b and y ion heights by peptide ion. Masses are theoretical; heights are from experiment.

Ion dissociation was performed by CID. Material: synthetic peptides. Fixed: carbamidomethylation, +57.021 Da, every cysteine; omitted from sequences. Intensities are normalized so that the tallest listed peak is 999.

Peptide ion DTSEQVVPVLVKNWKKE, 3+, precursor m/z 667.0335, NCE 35
217.082 47 b2
276.155 23 y2
304.114 8 b3
352.690 6 y5^2
404.250 5 y3
416.737 18 y6^2
433.157 40 b4
466.272 9 y7^2
522.814 62 y8^2
561.215 58 b5
572.348 16 y9^2
620.874 264 y10^2
648.364 4 b12^2
660.284 9 b6
670.408 49 y11^2
704.373 19 y5
705.385 18 b13^2
719.943 701 y12^2
759.352 26 b7
783.972 935 y13^2
798.425 6 b14^2
832.468 26 y6
848.493 410 y14^2
856.405 4 b8
862.473 15 b15^2
892.009 999 y15^2
926.520 23 b16^2
931.536 17 y7
942.533 7 y16^2
955.473 2 b9
1044.620 14 y8
1068.557 1 b10
1143.688 5 y9
1167.626 3 b11
1240.741 14 y10
1295.721 1 b12
1339.810 1 y11

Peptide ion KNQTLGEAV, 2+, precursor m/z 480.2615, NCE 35
189.123 395 y2
243.145 64 b2
293.171 1 b5^2
318.166 39 y3
321.682 3 b6^2
371.204 178 b3
375.187 395 y4
386.203 80 b7^2
421.722 999 b8^2
472.251 145 b4
488.271 90 y5
585.336 800 b5
589.319 173 y6
642.357 106 b6
717.378 116 y7
771.400 899 b7
831.421 8 y8
842.437 822 b8

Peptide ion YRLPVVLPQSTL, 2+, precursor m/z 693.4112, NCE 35
233.150 39 y2
320.172 33 b2
320.182 33 y3
364.726 3 b6^2
421.268 3 b7^2
433.256 55 b3
448.240 23 y4
530.309 25 b4
545.293 908 y5
577.340 111 b10^2
627.864 726 b11^2
629.377 160 b5
658.377 353 y6
728.445 369 b6
757.445 75 y7
841.529 999 b7
856.514 17 y8
938.582 15 b8
953.567 50 y9
1066.641 97 b9
1066.651 97 y10
1153.673 79 b10
1222.752 1 y11
1254.720 10 b11

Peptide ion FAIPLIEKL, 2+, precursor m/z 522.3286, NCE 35
219.113 277 b2
260.197 51 y2
308.207 3 y5^2
332.197 281 b3
356.734 38 y6^2
389.239 40 y3
413.276 117 y7^2
429.250 8 b4
502.324 22 y4
542.334 20 b5
615.408 22 y5
655.418 37 b6
712.460 999 y6
784.460 81 b7
825.544 185 y7
896.582 7 y8
912.555 55 b8

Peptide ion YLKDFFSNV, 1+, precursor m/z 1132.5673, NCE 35
319.161 3 y3
405.250 35 b3
466.230 20 y4
520.277 312 b4
613.298 41 y5
667.345 442 b5
728.325 30 y6
814.413 999 b6
856.420 682 y7
901.445 545 b7
969.504 65 y8
1015.488 694 b8

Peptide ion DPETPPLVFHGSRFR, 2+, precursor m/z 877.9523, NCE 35
322.187 15 y2
342.130 7 b3
443.177 8 b4
453.738 2 y7^2
478.288 4 y3
503.272 4 y8^2
540.230 1 b5
559.815 3 y9^2
565.320 5 y4
608.341 16 y10^2
622.342 33 y5
637.283 3 b6
639.312 11 b12^2
656.867 471 y11^2
707.391 999 y12^2
717.362 5 b13^2
750.367 14 b7
759.401 32 y6
771.912 541 y13^2
790.896 100 b14^2
849.435 22 b8
906.469 53 y7
996.504 4 b9
1005.538 21 y8
1118.622 6 y9
1133.563 9 b10
1190.584 3 b11
1215.675 16 y10
1277.616 5 b12
1312.727 35 y11
1413.775 8 y12
1433.717 9 b13
1542.818 1 y13
1580.786 31 b14

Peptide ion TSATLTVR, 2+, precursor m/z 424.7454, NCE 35
175.119 35 y1
189.087 346 b2
244.663 1 y4^2
260.124 54 b3
274.187 71 y2
295.187 3 y5^2
330.706 58 y6^2
361.172 134 b4
374.222 16 y7^2
375.235 342 y3
474.256 92 b5
488.319 346 y4
575.304 20 b6
589.367 492 y5
660.404 999 y6
674.372 10 b7
747.436 59 y7

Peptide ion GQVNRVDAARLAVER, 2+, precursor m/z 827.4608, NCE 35
285.156 2 b3
304.162 4 y2
385.201 19 b7^2
399.199 8 b4
403.230 13 y3
443.267 20 y8^2
456.238 20 b9^2
474.267 21 y4
534.289 31 b10^2
550.315 9 y10^2
555.300 45 b5
587.351 56 y5
626.349 47 b12^2
628.365 100 y11^2
654.368 40 b6
675.884 106 b13^2
685.387 27 y12^2
740.405 999 b14^2
743.452 95 y6
769.395 787 b7
798.950 114 y14^2
814.489 13 y7
840.432 16 b8
885.526 447 y8
911.469 197 b9
1000.553 38 y9
1067.570 30 b10
1099.622 32 y10
1180.655 8 b11
1251.692 24 b12
1350.760 24 b13
1369.766 6 y12
1479.803 541 b14

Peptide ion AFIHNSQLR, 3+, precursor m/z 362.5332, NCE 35
144.605 1 y2^2
175.119 4 y1
208.634 1 y3^2
219.113 139 b2
235.132 5 b4^2
252.150 3 y4^2
288.203 27 y2
292.153 3 b5^2
309.172 5 y5^2
332.197 5 b3
335.669 8 b6^2
377.701 35 y6^2
399.698 9 b7^2
416.262 13 y3
434.243 999 y7^2
456.240 1 b8^2
469.256 5 b4
503.294 5 y4
507.778 151 y8^2
583.299 3 b5
617.337 16 y5
670.331 1 b6
754.395 1 y6
798.389 1 b7

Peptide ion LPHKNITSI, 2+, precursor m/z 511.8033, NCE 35
211.144 13 b2
219.134 35 y2
295.674 2 b5^2
320.182 9 y3
338.205 2 y6^2
348.203 12 b3
352.216 1 b6^2
402.740 19 b7^2
406.735 999 y7^2
433.266 3 y4
446.256 71 b8^2
455.261 185 y8^2
476.298 5 b4
547.309 3 y5
590.341 2 b5
675.404 22 y6
703.425 21 b6
804.473 30 b7
812.462 46 y7
891.505 3 b8
909.515 5 y8

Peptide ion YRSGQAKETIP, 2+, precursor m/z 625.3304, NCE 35
229.155 3 y2
294.174 1 y5^2
320.172 47 b2
329.692 1 y6^2
330.202 1 y3
332.164 1 b6^2
396.212 19 b7^2
407.204 9 b3
422.232 1 y8^2
459.245 3 y4
460.733 36 b8^2
464.225 5 b4
511.257 15 b9^2
567.799 999 b10^2
587.340 3 y5
592.284 40 b5
658.377 1 y6
663.321 79 b6
791.416 28 b7
920.458 22 b8
930.489 1 y9
1021.506 7 b9
1086.590 1 y10
1134.590 17 b10

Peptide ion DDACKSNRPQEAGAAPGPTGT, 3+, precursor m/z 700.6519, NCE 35
231.061 3 b2
278.135 3 y3
302.098 1 b3
339.132 3 b6^2
375.187 15 y4
396.153 2 b7^2
432.209 5 y5
462.129 9 b4
474.204 8 b8^2
529.262 258 y6
586.759 17 b10^2
600.299 54 y7
651.281 40 b11^2
655.328 114 y14^2
671.336 53 y8
686.799 116 b12^2
712.350 3 y15^2
715.310 10 b13^2
728.357 13 y9
750.828 73 b14^2
755.866 8 y16^2
786.347 999 b15^2
799.394 14 y10
819.913 6 y17^2
834.873 20 b16^2
863.384 187 b17^2
911.910 17 b18^2
928.437 10 y11
935.447 6 y19^2
947.400 8 b8
962.434 184 b19^2
990.945 34 b20^2
1044.453 1 b9
1056.496 1 y12
1153.548 15 y13
1571.687 1 b15